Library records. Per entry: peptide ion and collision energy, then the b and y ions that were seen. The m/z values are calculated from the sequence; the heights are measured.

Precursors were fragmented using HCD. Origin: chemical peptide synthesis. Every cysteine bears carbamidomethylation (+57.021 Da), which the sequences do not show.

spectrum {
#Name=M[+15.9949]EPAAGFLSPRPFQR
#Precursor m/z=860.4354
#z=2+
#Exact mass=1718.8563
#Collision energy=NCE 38
peak_mz      abundance    label
175.119      312          y1
277.085      62           b2
303.178      25           y2
547.299      187          y4
602.833      25           y10(2+)
673.870      37           y12(2+)
722.396      999          y13(2+)
786.918      125          y14(2+)
800.453      62           y6
887.485      37           y7
1275.696     50           y11
1443.786     25           y13
}

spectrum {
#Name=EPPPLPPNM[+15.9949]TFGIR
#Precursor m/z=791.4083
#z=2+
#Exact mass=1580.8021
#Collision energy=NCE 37
peak_mz      abundance    label
175.119      235          y1
227.103      294          b2
324.155      147          b3
345.224      59           y3
476.239      176          y8(2+)
492.293      176          y4
524.766      999          y9(2+)
534.292      29           b5
593.341      118          y5
678.361      264          y12(2+)
854.419      88           y7
951.472      235          y8
1048.524     911          y9
1161.609     59           y10
1258.661     206          y11
1355.714     176          y12
}

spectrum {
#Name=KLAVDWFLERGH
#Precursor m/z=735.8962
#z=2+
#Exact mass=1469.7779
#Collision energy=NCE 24
peak_mz      abundance    label
156.077      390          y1
213.098      240          y2
242.186      130          b2
313.223      210          b3
369.199      280          y3
412.292      370          b4
498.242      200          y4
527.319      899          b5
611.326      340          y5
615.307      739          y10(2+)
658.362      190          b11(2+)
671.849      719          y11(2+)
713.398      280          b6
758.394      480          y6
860.466      180          b7
944.474      999          y7
973.551      150          b8
1059.501     929          y8
1102.593     150          b9
1158.569     260          y9
1229.606     529          y10
1315.716     110          b11
1342.690     110          y11
}